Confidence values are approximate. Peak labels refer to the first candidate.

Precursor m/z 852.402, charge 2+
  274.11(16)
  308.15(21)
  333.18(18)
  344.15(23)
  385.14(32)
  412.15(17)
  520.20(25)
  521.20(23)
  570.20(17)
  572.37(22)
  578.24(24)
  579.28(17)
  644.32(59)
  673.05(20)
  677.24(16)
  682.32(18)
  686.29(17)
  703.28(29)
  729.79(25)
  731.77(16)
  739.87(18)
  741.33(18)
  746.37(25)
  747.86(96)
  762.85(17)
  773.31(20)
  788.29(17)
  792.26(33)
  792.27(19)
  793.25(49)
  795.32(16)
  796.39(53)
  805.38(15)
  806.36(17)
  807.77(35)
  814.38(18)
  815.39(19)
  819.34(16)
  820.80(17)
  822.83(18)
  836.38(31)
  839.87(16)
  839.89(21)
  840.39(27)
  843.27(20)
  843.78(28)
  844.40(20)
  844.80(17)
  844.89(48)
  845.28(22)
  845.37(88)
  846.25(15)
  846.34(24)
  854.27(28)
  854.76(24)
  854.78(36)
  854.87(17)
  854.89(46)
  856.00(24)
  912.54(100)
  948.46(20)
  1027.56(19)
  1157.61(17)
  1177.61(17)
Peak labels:
| m/z | ion |
|---|---|
| 572.37 | y5 |
| 912.54 | y8 +PKD |
| 1027.56 | y9 +D |
| 385.14 | b4 |
| 677.24 | b6 +YE |
| 792.27 | b7 +D |
Likeliest peptide: PGDDYEDPKDLQAIK
Estimated probability: 0.50
Close rivals: anything else, 0.50

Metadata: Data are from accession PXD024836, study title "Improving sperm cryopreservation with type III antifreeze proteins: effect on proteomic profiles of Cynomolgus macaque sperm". The sample: organism: Macaca fascicularis; material: sperm. Protease used: trypsin. Recorded on timsTOF Pro.